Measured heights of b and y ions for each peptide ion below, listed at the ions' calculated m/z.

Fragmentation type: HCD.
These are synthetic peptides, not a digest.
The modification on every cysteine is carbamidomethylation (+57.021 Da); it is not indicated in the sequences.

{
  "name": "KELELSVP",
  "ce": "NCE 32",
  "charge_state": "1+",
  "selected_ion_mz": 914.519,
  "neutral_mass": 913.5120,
  "MZ": [116.071, 215.139, 258.145, 371.229, 500.271, 613.356, 700.388, 799.456],
  "relInt": [11, 12, 19, 31, 24, 36, 36, 100],
  "ion": ["y1", "y2", "b2", "b3", "b4", "b5", "b6", "b7"]
}

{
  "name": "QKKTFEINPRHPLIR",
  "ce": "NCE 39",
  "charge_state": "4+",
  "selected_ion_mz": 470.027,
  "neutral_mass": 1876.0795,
  "MZ": [175.119, 249.674, 288.203, 317.190, 318.203, 401.287, 444.780, 498.340, 501.801, 558.343, 622.865, 635.399, 696.399, 746.923],
  "relInt": [100, 23, 21, 10, 4, 24, 31, 21, 26, 27, 15, 10, 10, 7],
  "ion": ["y1", "y4^2", "y2", "b5^2", "y5^2", "y3", "y7^2", "y4", "y8^2", "y9^2", "y10^2", "y5", "y11^2", "y12^2"]
}

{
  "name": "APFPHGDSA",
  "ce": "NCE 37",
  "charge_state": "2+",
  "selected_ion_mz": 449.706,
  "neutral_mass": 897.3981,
  "MZ": [169.097, 177.087, 405.182, 414.188, 486.194, 583.247, 730.315, 827.368],
  "relInt": [41, 31, 6, 26, 100, 99, 38, 8],
  "ion": ["b2", "y2", "b8^2", "y8^2", "y5", "y6", "y7", "y8"]
}

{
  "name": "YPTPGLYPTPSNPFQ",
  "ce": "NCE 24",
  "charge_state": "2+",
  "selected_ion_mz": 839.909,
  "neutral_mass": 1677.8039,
  "MZ": [147.076, 294.145, 362.171, 391.198, 505.241, 629.329, 689.325, 792.393, 887.426, 990.493, 1050.489, 1174.578, 1288.621, 1532.742],
  "relInt": [28, 5, 5, 56, 5, 13, 17, 30, 20, 39, 5, 8, 100, 14],
  "ion": ["y1", "y2", "b3", "y3", "y4", "b6", "y6", "b7", "y8", "b9", "y9", "b11", "b12", "b14"]
}

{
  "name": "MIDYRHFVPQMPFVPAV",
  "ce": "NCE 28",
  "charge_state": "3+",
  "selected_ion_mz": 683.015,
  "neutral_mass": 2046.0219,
  "MZ": [118.086, 189.123, 245.132, 286.176, 385.245, 482.229, 531.763, 580.289, 644.319, 679.323, 709.839, 758.365, 816.382, 831.900, 881.434, 963.451, 965.479, 1062.519, 1287.630, 1418.671],
  "relInt": [6, 6, 18, 100, 2, 1, 7, 1, 35, 2, 47, 8, 3, 37, 25, 5, 2, 52, 5, 15],
  "ion": ["y1", "y2", "b2", "y3", "y4", "b7^2", "b8^2", "b9^2", "b10^2", "b5", "b11^2", "b12^2", "b6", "b13^2", "b14^2", "b7", "b16^2", "b8", "b10", "b11"]
}

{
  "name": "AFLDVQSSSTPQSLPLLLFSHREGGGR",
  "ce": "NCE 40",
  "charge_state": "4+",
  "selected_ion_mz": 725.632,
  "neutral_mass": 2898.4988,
  "MZ": [175.119, 211.114, 219.113, 289.162, 316.167, 332.197, 346.183, 384.697, 410.223, 428.213, 447.224, 475.226, 480.269, 501.747, 546.292, 558.289, 614.831, 622.011, 631.327, 671.373, 674.351, 719.899, 761.383, 776.441, 819.957, 848.415, 855.418, 883.987, 932.513, 935.447, 983.037, 1002.486, 1026.553, 1036.495, 1070.069, 1113.585, 1115.570, 1177.614, 1228.655, 1438.791],
  "relInt": [7, 2, 38, 1, 1, 7, 12, 2, 1, 3, 16, 5, 3, 8, 7, 12, 16, 4, 1, 10, 3, 100, 2, 9, 30, 1, 1, 9, 31, 1, 3, 2, 3, 1, 2, 3, 2, 1, 1, 2],
  "ion": ["y1", "y6^3", "b2", "y3", "y6^2", "b3", "y4", "y7^2", "y11^3", "y8^2", "b4", "y5", "y13^3", "y9^2", "b5", "y10^2", "y11^2", "y17^3", "y6", "y12^2", "b6", "y13^2", "b7", "y14^2", "y15^2", "b8", "y8", "y16^2", "y17^2", "b9", "y18^2", "y9", "y19^2", "b10", "y20^2", "y21^2", "y10", "y22^2", "y11", "y13"]
}